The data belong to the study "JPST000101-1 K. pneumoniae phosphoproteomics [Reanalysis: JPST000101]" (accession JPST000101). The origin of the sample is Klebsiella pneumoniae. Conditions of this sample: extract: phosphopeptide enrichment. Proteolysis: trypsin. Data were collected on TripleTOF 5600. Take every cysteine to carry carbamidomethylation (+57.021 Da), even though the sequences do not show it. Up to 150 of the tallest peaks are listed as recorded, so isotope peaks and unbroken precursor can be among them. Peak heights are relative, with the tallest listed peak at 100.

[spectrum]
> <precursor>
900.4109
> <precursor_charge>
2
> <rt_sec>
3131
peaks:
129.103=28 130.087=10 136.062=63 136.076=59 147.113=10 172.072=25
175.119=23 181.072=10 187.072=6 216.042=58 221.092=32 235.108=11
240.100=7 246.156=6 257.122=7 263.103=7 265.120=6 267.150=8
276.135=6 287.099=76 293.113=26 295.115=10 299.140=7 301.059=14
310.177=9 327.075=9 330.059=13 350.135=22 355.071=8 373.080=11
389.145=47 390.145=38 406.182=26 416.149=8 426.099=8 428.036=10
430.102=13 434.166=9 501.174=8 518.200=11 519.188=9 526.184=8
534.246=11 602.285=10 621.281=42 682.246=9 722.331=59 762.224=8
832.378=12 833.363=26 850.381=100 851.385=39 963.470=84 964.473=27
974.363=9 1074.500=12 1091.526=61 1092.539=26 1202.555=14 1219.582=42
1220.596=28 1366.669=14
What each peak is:
y1 175.119
y2 246.156
y3 406.182
y4 534.246
y5 621.281
y6 722.331
y7 850.381
y8 963.470
y9 1091.526
y10 1219.582
y11 1366.669
b2 172.072
b3 287.099
b4 434.166
y7-H2O 832.378
y7-NH3 833.363
y9-NH3 1074.500
y10-NH3 1202.555
internal-DF-CO 235.108
internal-QQ 257.122
internal-DF 263.103
internal-FQ 276.135
y7 M+1 851.385
y8 M+1 964.473
Candidate sequences:
- GNDFFQQIQTSQCAR (prob. 99%)
Chemical formula: C75H114N24O26S
Intensity explained: 52%
Bonds covered: 13 of 14
Measured neutral mass: 1798.807 Da